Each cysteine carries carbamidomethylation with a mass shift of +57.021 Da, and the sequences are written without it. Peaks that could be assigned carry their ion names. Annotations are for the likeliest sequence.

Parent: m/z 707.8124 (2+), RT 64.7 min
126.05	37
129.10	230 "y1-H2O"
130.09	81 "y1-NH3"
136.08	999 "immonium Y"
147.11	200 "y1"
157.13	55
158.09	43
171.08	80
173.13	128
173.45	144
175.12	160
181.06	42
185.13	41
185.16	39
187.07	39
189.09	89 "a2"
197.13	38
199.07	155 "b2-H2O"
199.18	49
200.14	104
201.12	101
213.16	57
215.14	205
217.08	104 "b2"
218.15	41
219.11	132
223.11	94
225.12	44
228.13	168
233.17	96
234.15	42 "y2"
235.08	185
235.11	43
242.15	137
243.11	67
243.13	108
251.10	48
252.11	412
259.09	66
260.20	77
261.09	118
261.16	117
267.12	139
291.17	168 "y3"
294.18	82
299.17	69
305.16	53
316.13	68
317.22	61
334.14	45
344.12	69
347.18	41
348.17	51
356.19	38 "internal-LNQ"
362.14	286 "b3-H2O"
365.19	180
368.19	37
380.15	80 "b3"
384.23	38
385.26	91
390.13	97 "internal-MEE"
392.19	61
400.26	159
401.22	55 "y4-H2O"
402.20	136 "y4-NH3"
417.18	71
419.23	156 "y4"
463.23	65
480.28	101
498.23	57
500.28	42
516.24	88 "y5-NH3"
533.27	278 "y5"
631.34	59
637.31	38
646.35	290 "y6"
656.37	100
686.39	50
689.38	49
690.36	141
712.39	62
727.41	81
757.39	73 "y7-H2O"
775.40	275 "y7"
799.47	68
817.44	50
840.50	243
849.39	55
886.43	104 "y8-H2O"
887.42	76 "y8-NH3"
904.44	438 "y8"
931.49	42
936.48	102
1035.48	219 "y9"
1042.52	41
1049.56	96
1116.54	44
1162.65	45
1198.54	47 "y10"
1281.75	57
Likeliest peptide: ESYMEELNQGSK, 99%
Chemical formula: C58H91N15O24S
Theoretical neutral mass: 1413.6082 Da
Error: +1.4 ppm
Share of listed intensity explained: 43%
Bonds covered: 10 of 11
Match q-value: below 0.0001
Protein: Sodium:neurotransmitter symporter family protein (HMPREF0397_1241, D5RDF6)
Residues the ladder does not order: E1-S2

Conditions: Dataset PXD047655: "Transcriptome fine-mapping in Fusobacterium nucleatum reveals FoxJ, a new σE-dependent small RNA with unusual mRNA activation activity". Species: Fusobacterium nucleatum subsp. nucleatum ATCC 23726. Sample conditions: strain: ATCC 23726; material: cells; genome: NZ_CP028109.1. The sample was digested using trypsin. The fragmentation method was HCD, and the measurements were made on Orbitrap Fusion.